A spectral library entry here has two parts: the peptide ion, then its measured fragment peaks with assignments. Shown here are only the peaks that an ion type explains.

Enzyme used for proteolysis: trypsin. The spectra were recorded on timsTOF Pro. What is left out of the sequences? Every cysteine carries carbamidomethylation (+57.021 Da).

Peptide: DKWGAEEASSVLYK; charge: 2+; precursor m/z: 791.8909
[
mz:226.119 | int:1 | assignment:b2-H2O+
mz:310.174 | int:2 | assignment:y2+
mz:412.200 | int:1 | assignment:b3-H2O+
mz:423.259 | int:2 | assignment:y3+
mz:430.207 | int:5 | assignment:b3+
mz:487.228 | int:1 | assignment:b4+
mz:558.267 | int:3 | assignment:b5+
mz:609.363 | int:2 | assignment:y5+
mz:661.819 | int:2 | assignment:y12-NH3++
mz:687.307 | int:3 | assignment:b6+
mz:696.390 | int:3 | assignment:y6+
mz:767.428 | int:5 | assignment:y7+
mz:887.390 | int:2 | assignment:b8+
mz:896.472 | int:7 | assignment:y8+
mz:1025.512 | int:7 | assignment:y9+
mz:1096.547 | int:4 | assignment:y10+
mz:1153.568 | int:15 | assignment:y11+
mz:1160.519 | int:3 | assignment:b11+
mz:1273.605 | int:3 | assignment:b12+
mz:1339.654 | int:5 | assignment:y12+
mz:1467.744 | int:6 | assignment:y13+
mz:1582.771 | int:100 | assignment:prec+
]
How sure: very strong

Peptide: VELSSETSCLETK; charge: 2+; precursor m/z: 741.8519
[
mz:248.159 | int:6 | assignment:y2+
mz:342.201 | int:9 | assignment:b3+
mz:403.163 | int:6 | assignment:internal-CLE
mz:429.238 | int:11 | assignment:b4+
mz:490.287 | int:6 | assignment:y4+
mz:650.322 | int:9 | assignment:y5+
mz:692.321 | int:5 | assignment:y12++
mz:737.349 | int:39 | assignment:y6+
mz:838.393 | int:64 | assignment:y7+
mz:967.439 | int:41 | assignment:y8+
mz:1054.466 | int:82 | assignment:y9+
mz:1123.483 | int:10 | assignment:y10-H2O+
mz:1141.499 | int:100 | assignment:y10+
mz:1254.589 | int:52 | assignment:y11+
mz:1255.590 | int:54 | assignment:y11+ iso1
]
How sure: very strong

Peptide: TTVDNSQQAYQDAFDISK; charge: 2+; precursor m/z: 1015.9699
[
mz:234.147 | int:3 | assignment:y2+
mz:347.229 | int:3 | assignment:y3+
mz:417.198 | int:3 | assignment:b4+
mz:462.252 | int:2 | assignment:y4+
mz:513.231 | int:2 | assignment:b5-H2O+
mz:601.246 | int:2 | assignment:b6-NH3+
mz:609.322 | int:2 | assignment:y5+
mz:618.269 | int:3 | assignment:b6+
mz:680.362 | int:5 | assignment:y6+
mz:746.337 | int:6 | assignment:b7+
mz:795.387 | int:11 | assignment:y7+
mz:874.387 | int:3 | assignment:b8+
mz:923.448 | int:7 | assignment:y8+
mz:928.396 | int:3 | assignment:b9-NH3+
mz:945.430 | int:6 | assignment:b9+
mz:1006.961 | int:3 | assignment:prec-H2O++
mz:1007.458 | int:14 | assignment:prec-NH3++
mz:1086.511 | int:11 | assignment:y9+
mz:1157.549 | int:8 | assignment:y10+
mz:1285.594 | int:2 | assignment:y11+
mz:1286.590 | int:2 | assignment:y11+ iso1
mz:1351.586 | int:2 | assignment:b12+
mz:1614.748 | int:3 | assignment:y14+
mz:1712.738 | int:3 | assignment:y15-NH3+
mz:1828.856 | int:3 | assignment:y16+
mz:2030.927 | int:100 | assignment:prec+
]
How sure: very strong